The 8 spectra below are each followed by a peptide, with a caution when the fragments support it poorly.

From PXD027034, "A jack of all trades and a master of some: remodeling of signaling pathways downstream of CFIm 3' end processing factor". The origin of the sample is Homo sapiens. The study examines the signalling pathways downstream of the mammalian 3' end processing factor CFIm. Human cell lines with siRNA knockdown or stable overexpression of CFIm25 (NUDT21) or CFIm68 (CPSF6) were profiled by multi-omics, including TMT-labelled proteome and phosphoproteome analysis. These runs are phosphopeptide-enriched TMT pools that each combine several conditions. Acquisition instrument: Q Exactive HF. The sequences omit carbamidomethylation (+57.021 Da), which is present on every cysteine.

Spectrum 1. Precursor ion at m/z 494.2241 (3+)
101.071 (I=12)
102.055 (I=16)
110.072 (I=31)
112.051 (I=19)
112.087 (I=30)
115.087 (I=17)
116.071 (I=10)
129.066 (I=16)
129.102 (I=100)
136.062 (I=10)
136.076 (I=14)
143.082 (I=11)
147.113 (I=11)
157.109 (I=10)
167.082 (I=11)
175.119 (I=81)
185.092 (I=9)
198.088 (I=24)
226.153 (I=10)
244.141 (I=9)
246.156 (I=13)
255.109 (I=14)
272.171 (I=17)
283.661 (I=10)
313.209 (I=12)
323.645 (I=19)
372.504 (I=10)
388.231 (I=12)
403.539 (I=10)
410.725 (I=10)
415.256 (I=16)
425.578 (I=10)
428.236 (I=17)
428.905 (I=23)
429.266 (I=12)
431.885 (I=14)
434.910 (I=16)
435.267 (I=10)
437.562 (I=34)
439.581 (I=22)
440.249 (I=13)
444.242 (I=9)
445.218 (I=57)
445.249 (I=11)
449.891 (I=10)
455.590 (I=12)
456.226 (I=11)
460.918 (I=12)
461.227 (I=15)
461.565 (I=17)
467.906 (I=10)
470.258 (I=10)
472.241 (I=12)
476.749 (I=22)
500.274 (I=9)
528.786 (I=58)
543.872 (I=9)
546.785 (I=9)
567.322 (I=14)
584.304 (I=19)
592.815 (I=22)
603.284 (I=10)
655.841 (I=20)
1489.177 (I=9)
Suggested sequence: no peptide assigned

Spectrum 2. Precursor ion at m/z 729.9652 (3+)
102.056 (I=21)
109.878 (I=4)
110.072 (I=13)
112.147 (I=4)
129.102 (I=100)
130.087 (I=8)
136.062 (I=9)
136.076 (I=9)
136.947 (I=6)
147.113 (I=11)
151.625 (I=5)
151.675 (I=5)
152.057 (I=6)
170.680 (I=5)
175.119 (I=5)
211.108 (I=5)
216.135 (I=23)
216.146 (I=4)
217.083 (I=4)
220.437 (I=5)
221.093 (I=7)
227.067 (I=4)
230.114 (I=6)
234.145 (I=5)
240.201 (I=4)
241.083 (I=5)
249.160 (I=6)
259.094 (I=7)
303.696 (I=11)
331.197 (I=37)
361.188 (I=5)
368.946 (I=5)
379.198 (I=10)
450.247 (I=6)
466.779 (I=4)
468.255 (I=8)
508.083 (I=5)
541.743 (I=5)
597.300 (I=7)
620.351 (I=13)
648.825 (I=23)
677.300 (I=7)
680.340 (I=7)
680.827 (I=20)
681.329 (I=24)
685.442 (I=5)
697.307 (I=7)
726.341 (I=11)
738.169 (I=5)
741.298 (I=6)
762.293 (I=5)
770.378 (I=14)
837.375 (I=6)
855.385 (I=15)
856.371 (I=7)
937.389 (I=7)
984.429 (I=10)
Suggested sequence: none found

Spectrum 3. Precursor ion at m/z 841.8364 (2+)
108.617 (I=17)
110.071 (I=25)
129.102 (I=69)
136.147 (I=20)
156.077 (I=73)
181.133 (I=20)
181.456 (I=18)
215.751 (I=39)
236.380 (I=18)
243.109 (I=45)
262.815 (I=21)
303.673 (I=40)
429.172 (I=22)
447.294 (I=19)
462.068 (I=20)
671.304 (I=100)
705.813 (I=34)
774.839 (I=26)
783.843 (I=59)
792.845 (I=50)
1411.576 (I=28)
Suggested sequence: no reliable match

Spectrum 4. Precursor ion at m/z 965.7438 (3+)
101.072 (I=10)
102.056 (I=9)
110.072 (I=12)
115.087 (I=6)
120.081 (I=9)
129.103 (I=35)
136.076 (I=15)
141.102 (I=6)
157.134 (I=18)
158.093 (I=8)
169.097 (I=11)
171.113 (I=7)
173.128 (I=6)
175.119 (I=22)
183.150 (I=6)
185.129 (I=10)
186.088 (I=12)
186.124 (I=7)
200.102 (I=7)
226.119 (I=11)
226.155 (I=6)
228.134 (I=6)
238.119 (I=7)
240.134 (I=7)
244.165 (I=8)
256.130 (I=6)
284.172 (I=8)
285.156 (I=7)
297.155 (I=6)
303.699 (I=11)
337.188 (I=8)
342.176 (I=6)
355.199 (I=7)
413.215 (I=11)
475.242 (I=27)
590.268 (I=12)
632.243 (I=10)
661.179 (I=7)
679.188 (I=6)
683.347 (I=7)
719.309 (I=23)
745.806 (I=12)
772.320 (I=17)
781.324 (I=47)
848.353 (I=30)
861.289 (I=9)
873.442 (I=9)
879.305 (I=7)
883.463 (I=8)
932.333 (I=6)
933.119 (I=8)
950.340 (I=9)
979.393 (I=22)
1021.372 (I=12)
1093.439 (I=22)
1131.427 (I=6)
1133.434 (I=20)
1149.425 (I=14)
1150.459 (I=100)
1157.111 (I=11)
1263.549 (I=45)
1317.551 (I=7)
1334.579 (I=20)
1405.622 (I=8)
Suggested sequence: none found

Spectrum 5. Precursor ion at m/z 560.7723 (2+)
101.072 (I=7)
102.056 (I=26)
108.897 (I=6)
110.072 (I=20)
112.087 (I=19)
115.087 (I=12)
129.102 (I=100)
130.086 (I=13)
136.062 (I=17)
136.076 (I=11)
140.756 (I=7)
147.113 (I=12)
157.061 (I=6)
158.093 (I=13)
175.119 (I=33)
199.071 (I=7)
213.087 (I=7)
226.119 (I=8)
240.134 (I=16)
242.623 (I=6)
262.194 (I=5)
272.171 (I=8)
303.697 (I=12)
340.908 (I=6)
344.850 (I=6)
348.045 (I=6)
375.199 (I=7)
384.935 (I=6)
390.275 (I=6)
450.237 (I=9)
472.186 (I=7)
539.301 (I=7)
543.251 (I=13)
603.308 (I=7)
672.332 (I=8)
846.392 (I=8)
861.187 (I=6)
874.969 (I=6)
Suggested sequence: unidentified

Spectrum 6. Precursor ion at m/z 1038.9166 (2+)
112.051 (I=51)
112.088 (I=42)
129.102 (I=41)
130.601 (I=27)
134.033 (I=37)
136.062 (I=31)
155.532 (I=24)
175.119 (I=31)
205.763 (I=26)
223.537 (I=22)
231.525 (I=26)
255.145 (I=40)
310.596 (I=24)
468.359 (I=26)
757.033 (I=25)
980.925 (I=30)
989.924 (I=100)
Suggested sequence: unidentified

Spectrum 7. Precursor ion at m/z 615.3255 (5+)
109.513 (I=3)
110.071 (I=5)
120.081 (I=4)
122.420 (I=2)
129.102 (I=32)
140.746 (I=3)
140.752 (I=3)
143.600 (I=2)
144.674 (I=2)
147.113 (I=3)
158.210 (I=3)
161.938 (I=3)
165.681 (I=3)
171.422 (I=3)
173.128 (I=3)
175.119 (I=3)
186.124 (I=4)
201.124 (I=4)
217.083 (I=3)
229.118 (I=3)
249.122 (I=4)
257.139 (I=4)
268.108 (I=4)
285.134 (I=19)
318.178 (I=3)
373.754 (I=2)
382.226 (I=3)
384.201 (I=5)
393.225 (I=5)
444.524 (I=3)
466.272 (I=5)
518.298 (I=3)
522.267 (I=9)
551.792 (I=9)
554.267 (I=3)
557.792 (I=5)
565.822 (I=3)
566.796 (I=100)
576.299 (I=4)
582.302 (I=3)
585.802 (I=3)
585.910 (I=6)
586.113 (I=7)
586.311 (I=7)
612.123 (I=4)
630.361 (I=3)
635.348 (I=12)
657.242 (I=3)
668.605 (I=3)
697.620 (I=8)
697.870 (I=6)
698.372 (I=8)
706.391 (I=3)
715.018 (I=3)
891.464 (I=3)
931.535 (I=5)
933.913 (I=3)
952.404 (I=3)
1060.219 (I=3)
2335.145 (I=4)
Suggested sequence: not identified

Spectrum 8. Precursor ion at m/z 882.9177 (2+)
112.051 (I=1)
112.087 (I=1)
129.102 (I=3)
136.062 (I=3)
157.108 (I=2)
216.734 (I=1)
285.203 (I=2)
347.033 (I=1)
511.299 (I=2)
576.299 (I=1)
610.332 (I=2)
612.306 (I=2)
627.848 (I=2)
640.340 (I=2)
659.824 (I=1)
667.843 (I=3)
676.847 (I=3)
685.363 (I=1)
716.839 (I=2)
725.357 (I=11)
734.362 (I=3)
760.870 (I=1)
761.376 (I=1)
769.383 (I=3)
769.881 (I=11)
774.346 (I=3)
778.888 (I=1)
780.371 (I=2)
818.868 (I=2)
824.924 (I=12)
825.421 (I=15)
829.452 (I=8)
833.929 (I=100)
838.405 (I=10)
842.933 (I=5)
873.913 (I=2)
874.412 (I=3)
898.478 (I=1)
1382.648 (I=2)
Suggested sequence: no reliable match